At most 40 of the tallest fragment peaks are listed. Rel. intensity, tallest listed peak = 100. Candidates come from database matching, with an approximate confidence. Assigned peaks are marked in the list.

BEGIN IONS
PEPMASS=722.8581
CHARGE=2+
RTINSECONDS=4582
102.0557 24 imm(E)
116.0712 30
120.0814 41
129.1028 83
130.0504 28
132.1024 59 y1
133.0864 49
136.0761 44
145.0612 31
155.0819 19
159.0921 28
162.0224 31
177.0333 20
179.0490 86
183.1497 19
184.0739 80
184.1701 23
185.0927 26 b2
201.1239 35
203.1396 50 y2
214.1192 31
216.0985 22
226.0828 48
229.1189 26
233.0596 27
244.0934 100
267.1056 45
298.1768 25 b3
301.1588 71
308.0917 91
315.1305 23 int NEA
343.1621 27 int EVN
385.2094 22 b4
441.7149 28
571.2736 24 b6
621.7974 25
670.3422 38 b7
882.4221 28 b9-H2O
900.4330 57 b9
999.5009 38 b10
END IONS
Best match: SPLSGEVTEVNEAL (90%)
Monoisotopic mass: 1443.7093 Da | Precursor error: -5.3 ppm | Bond coverage: 9 of 13 | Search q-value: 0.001 | Protein: Glycine cleavage system H protein, mitochondrial (Gcsh, Q91WK5) | Location: 111-124 | Neutral mass: 1443.702 Da

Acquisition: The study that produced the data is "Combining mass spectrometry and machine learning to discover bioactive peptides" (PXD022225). The sample under study is from Mus musculus. No enzymatic digestion preceded the measurement of these peptides. Peptide fragmentation: HCD.